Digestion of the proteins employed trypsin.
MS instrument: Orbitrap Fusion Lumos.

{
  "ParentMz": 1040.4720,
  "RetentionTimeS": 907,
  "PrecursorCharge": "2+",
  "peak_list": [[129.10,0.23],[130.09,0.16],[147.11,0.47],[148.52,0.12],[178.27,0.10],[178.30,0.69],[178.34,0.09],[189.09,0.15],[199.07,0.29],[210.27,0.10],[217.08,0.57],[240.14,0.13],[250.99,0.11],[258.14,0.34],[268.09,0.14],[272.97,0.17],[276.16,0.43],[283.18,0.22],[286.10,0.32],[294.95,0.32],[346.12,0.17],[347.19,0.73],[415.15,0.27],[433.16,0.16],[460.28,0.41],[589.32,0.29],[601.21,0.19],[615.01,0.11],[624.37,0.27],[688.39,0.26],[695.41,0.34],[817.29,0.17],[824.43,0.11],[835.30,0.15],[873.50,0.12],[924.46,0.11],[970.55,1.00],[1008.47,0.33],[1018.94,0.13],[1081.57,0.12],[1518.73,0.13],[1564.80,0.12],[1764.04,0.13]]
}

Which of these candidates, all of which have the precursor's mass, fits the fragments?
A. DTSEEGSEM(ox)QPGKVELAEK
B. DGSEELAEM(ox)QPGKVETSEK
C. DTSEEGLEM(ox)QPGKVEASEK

Best fit: A

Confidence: 99%
Fragment annotation: 129.10 (y1-H2O); 130.09 (y1-NH3); 147.11 (y1); 189.09 (a2); 199.07 (b2-H2O); 217.08 (b2); 258.14 (y2-H2O); 276.16 (y2); 283.18 (internal-PGK); 286.10 (b3-H2O); 346.12 (internal-SEE); 347.19 (y3); 415.15 (b4-H2O); 433.16 (b4); 460.28 (y4); 589.32 (y5); 601.21 (b6-H2O); 624.37 (internal-PGKVEL); 688.39 (y6); 817.29 (b8-H2O); 835.30 (b8); 873.50 (y8); 970.55 (y9); 1008.47 (precursor-CH4SO++); 1081.57 (y10-NH3); 1518.73 (y14)